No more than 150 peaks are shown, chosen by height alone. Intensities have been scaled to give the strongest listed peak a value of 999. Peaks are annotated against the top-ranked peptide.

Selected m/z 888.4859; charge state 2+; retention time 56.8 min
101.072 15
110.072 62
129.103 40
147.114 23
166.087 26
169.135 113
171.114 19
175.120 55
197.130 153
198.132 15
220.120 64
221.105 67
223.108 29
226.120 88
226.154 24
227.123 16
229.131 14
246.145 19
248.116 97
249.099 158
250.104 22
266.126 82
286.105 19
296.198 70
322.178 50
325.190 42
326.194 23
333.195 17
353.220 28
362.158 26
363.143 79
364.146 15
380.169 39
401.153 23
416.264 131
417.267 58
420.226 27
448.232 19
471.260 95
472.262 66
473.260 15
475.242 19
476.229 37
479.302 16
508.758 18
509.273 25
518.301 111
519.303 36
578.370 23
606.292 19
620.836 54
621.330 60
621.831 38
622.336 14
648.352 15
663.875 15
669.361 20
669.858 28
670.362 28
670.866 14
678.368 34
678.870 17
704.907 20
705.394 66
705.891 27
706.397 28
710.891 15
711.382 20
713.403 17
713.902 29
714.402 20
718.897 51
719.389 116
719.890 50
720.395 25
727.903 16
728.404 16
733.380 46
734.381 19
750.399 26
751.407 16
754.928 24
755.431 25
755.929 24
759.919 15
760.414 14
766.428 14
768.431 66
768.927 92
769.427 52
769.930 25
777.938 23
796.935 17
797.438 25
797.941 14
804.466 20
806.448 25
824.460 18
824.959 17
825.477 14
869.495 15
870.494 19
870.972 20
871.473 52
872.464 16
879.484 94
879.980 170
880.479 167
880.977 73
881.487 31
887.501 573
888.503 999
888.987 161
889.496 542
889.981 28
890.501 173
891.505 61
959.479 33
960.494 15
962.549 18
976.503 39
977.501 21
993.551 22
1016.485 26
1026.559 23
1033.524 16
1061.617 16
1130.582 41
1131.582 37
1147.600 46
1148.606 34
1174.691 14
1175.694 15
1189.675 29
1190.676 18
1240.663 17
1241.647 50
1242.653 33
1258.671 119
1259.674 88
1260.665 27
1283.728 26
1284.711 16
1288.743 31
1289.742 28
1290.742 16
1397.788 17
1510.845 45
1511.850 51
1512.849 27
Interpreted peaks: 166.087 -> y_1 +F, 223.108 -> y_2 +G, 322.178 -> y_3 +V, 518.301 -> y_5 +PV, 1026.559 -> y_10, 1283.728 -> y_12 +TR, 1510.845 -> y_14 +NL, 824.460 -> y_15^2+ +H, 266.126 -> b_2 +QH, 380.169 -> b_3 +N, 750.399 -> b_6 +LTR, 976.503 -> b_8 +PE, 1033.524 -> b_9 +G, 1130.582 -> b_10 +P, 1258.671 -> b_11 +K, 678.368 -> b_12^2+ +P, 727.903 -> b_13^2+ +V, 248.116 -> b_2-H2O, 249.099 -> b_2-NH3, 362.158 -> b_3-H2O, 363.143 -> b_3-NH3, 475.242 -> b_4-H2O, 476.229 -> b_4-NH3, 733.380 -> b_6-NH3, 959.479 -> b_8-NH3, 1016.485 -> b_9-NH3, 508.758 -> b_9-NH3^2+, 1240.663 -> b_11-H2O, 1241.647 -> b_11-NH3, 620.836 -> b_11-H2O^2+, 621.330 -> b_11-NH3^2+, 669.361 -> b_12-H2O^2+, 669.858 -> b_12-NH3^2+, 718.897 -> b_13-H2O^2+, 719.389 -> b_13-NH3^2+, 768.431 -> b_14-H2O^2+, 768.927 -> b_14-NH3^2+, 796.935 -> b_15-H2O^2+, 797.438 -> b_15-NH3^2+, 101.072 -> a_1, 879.484 -> precursor-H2O^2+, 879.980 -> precursor-NH3^2+, 169.135 -> internal PV-CO, 197.130 -> internal PV, 226.154 -> internal PK, 296.198 -> internal PVV, 353.220 -> internal PVVG, 509.273 -> internal PEGPK, 578.370 -> internal PKPVVG, 110.072 -> imm H, 198.132 -> internal PV isotope, 250.104 -> b_2-NH3 isotope, 364.146 -> b_3-NH3 isotope, 519.303 -> y_5 isotope, 621.831 -> b_11-NH3^2+ isotope, 622.336 -> b_11-NH3^2+ 2nd isotope, 670.362 -> b_12-NH3^2+ isotope, 670.866 -> b_12-NH3^2+ 2nd isotope, 678.870 -> b_12^2+ isotope, 719.890 -> b_13-NH3^2+ isotope, 720.395 -> b_13-NH3^2+ 2nd isotope, 728.404 -> b_13^2+ isotope, 734.381 -> b_6-NH3 isotope, 751.407 -> b_6 isotope, 769.427 -> b_14-NH3^2+ isotope, 769.930 -> b_14-NH3^2+ 2nd isotope, 797.941 -> b_15-NH3^2+ isotope, 824.959 -> y_15^2+ isotope, 880.479 -> precursor-NH3^2+ isotope, 880.977 -> precursor-NH3^2+ 2nd isotope, 881.487 -> precursor-NH3^2+ 3rd isotope, 977.501 -> b_8 isotope, 1131.582 -> b_10 isotope, 1242.653 -> b_11-NH3 isotope, 1259.674 -> b_11 isotope, 1511.850 -> y_14 isotope, 1512.849 -> y_14 2nd isotope
Assignment: QHNLTRPEGPKPVVGF
ID confidence: almost certain, 99%
Theoretical neutral mass: 1774.9479 Da; Mass error: +5.3 ppm; Explained intensity: 45%; Backbone bonds with an ion: 13 of 15; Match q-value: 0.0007; Species: Candida albicans; Measured neutral mass: 1774.957 Da

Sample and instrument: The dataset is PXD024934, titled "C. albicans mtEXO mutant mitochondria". The sample comes from Candida albicans. Experimental condition: material: isolated mitochondria; extract: FASP trypsin digest. Proteins were proteolysed with trypsin. Instrument: LTQ Orbitrap Elite; fragmentation: HCD.